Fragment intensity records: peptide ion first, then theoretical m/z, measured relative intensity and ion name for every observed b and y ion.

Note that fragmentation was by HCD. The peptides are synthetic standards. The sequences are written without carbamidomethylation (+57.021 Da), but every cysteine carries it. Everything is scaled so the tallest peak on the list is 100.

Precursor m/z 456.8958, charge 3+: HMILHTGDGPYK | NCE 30
147.113 63 y1
269.107 47 b2
310.176 14 y2
316.671 42 b5^2
367.194 16 b6^2
382.191 41 b3
395.705 5 b7^2
407.229 15 y3
437.706 13 y8^2
453.219 28 b8^2
464.250 49 y4
481.729 100 b9^2
495.275 81 b4
530.256 31 b10^2
579.277 6 y5
611.787 6 b11^2
616.311 17 y11^2
632.334 13 b5
636.299 47 y6
737.346 78 y7
874.405 5 y8
962.451 11 b9

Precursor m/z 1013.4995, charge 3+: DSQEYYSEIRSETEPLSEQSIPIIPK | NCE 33
147.113 12 y1
203.066 6 b2
244.166 100 y2
331.125 8 b3
357.250 14 y3
460.167 23 b4
567.386 46 y5
623.231 4 b5
661.390 4 y12^2
680.471 3 y6
767.503 6 y7
786.294 2 b6
895.561 4 y8
1024.604 3 y9
1083.586 2 y19^2
1111.636 8 y10
1271.554 3 b10
1321.773 5 y12
1354.687 1 y23^2
1487.629 4 b12
1588.676 2 b13
1717.719 10 b14
1814.771 1 b15

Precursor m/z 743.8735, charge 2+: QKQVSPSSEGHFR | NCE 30
175.119 8 y1
257.161 13 b2
322.187 6 y2
385.219 32 b3
484.288 10 b4
516.268 10 y4
679.844 12 y12^2
819.374 7 y7
916.427 100 y8
1003.459 95 y9
1102.528 63 y10
1230.586 64 y11

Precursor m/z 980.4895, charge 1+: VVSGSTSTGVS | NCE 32
199.144 100 b2
205.118 23 y2
262.140 15 y3
286.176 38 b3
343.198 52 b4
363.187 37 y4
430.230 32 b5
450.219 30 y5
531.277 45 b6
551.267 22 y6
618.309 20 b7
638.299 15 y7
695.321 15 y8
719.357 22 b8
776.378 80 b9
875.447 25 b10
881.421 15 y10

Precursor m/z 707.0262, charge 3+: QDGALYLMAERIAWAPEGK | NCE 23
204.134 7 y2
244.093 15 b2
372.151 7 b4
430.230 7 y4
501.267 4 y5
578.809 4 y10^2
614.328 19 y11^2
679.848 44 y12^2
687.346 11 y6
736.390 74 y13^2
758.383 7 y7
817.922 100 y14^2
874.464 37 y15^2
909.982 4 y16^2
938.493 37 y17^2
996.006 15 y18^2

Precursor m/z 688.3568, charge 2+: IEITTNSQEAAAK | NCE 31
147.113 7 y1
218.150 8 y2
243.134 100 b2
289.187 7 y3
356.218 9 b3
360.224 9 y4
457.266 5 b4
460.228 3 y9^2
489.267 6 y5
510.751 3 y10^2
567.293 3 y11^2
617.325 4 y6
704.357 13 y7
818.400 20 y8
919.448 32 y9
1020.496 46 y10
1133.580 28 y11
1262.622 5 y12

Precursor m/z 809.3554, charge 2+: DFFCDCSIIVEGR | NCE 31
175.119 8 y1
232.140 51 y2
263.103 64 b2
361.183 57 y3
410.171 19 b3
460.251 69 y4
570.202 5 b4
573.336 72 y5
604.774 10 y10^2
678.308 6 y11^2
685.229 6 b5
686.420 28 y6
773.452 44 y7
932.291 4 b7
933.482 60 y8
1045.375 1 b8
1048.509 100 y9
1208.540 89 y10
1355.608 22 y11